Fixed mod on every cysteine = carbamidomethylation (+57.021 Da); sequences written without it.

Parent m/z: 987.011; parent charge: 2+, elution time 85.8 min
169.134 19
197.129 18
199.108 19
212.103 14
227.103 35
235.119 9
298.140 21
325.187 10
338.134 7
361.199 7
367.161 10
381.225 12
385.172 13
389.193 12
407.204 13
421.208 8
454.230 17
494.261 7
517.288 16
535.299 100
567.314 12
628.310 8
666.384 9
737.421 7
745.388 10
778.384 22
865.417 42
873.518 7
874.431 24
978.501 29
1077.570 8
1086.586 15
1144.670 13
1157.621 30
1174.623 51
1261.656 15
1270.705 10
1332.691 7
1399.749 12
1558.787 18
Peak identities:
- 978.501: precursor-NH3^2
- 212.103: b2
- 1144.670: y11
- 873.518: y8
Best candidate: NPMDGSQVTGIIVTGTINR (confidence 0.60); alternatively something else (confidence 0.40)

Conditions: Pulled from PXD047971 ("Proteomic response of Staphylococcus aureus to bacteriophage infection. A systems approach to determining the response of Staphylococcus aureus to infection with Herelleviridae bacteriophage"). Species: Staphylococcus aureus. Sample conditions: strain: SA191REV (sequence type 239); material: cells; medium: LB. The sample was digested using trypsin. The peptides were measured on Q Exactive HF.